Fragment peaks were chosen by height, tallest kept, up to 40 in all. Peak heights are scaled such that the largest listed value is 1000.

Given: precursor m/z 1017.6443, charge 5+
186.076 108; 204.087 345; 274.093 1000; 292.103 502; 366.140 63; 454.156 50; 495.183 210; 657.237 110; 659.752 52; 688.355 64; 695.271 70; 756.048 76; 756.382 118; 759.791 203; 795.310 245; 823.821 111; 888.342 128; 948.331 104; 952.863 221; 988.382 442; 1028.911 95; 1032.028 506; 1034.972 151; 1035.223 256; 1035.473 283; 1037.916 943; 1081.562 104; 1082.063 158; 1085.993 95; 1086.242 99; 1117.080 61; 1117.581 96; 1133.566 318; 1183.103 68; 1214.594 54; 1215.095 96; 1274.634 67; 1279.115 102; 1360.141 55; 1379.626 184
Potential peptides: none found
Precursor neutral mass: 5083.185 Da

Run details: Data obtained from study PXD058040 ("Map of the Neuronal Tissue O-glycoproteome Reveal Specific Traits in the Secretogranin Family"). Source organism: Homo sapiens. Sample details: strain: SH-SY5Y; material: conditioned culture medium (secretome); genotype: wild type; medium: serum-free RPMI. Cleavage enzyme: trypsin. Setup: Orbitrap Fusion, HCD.